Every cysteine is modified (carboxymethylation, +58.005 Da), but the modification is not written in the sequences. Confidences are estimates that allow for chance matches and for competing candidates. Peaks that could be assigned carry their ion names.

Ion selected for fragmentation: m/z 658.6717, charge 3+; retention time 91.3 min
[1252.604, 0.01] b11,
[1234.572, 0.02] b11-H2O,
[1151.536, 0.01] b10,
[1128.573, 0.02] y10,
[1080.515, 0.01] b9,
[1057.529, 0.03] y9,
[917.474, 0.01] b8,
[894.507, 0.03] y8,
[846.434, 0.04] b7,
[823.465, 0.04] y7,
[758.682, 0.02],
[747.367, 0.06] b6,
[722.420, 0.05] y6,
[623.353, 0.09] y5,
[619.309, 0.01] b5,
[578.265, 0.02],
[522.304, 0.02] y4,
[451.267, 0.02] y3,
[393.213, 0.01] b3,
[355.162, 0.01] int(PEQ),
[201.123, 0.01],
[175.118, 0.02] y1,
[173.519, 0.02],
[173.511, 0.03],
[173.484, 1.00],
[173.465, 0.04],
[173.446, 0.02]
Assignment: KYTPEQVAM(diox)ATVTALYR
P(correct): 0.90
Other possibilities: -
Formula: C87H140N22O28S
Calculated monoisotopic mass: 1972.9928 Da
Precursor error: +0.2 ppm
Share of listed intensity explained: 31%
Bonds covered: 12 of 16
Order not shown by the fragments: K1-T3, P4-E5, L15-Y16

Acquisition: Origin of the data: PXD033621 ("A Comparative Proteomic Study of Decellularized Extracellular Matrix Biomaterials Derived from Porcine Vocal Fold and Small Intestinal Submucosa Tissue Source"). Derived from Sus scrofa. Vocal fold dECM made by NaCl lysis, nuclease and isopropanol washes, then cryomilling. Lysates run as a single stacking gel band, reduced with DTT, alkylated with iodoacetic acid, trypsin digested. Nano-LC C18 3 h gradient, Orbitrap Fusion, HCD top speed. Sample details: material: small intestinal submucosa; treatment: decellularized (commercial). enzyme=trypsin. The instrument in this experiment was Orbitrap Fusion.